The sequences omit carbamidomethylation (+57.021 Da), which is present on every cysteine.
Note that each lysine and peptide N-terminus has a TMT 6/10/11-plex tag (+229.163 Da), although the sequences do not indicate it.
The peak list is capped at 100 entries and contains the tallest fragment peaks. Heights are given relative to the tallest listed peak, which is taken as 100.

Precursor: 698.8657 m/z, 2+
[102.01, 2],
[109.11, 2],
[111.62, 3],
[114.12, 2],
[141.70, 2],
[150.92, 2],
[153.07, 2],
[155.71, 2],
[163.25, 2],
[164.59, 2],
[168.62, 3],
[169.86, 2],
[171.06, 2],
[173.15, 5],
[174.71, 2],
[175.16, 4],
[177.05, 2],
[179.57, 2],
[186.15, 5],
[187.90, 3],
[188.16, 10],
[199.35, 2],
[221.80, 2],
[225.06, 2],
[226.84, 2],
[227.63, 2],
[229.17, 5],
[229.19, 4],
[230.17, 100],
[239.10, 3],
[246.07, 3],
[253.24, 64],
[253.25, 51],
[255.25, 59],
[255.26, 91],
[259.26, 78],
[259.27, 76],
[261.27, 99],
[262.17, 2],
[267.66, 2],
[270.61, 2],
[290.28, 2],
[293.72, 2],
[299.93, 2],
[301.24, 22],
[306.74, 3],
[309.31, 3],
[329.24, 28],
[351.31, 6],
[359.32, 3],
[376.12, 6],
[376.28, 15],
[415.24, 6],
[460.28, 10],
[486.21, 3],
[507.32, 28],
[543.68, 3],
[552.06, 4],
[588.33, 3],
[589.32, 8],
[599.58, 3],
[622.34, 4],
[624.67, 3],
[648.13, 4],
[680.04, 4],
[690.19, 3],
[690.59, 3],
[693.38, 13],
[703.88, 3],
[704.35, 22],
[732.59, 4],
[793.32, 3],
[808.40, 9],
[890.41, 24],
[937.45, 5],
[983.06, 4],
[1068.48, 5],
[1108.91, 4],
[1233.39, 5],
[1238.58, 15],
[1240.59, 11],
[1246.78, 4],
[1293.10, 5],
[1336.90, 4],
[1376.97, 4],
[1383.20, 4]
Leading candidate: VMEDADMK
Probability correct: 0.99
Could also be: none
PTMs: only the fixed ones
Calculated monoisotopic mass: 1395.7144 Da
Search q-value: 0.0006
Precursor neutral mass: 1395.717 Da
Order not fixed by the main ion series: none
Identified fragments: intact tag = 230.17 | a1 = 301.24 | b1 = 329.24 | y1 = 376.28 | b2 = 460.28 | y2 = 507.32 | b3 = 589.32 | y3 = 622.34 | y4 = 693.38 | b4 = 704.35 | y5 = 808.40 | b6 = 890.41 | y6 = 937.45 | y7 = 1068.48

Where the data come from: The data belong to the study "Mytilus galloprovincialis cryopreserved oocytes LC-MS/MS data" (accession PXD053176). The sample is from Mytilus galloprovincialis. Experimental condition: material: oocytes; multiplexed conditions: seawater control, DMSO 1.5 M, ethylene glycol 1.5 M, each cryoprotectant with flash freezing or monitored slow freezing; fraction: 2. For digestion, trypsin was used. Measured on LTQ Orbitrap Elite.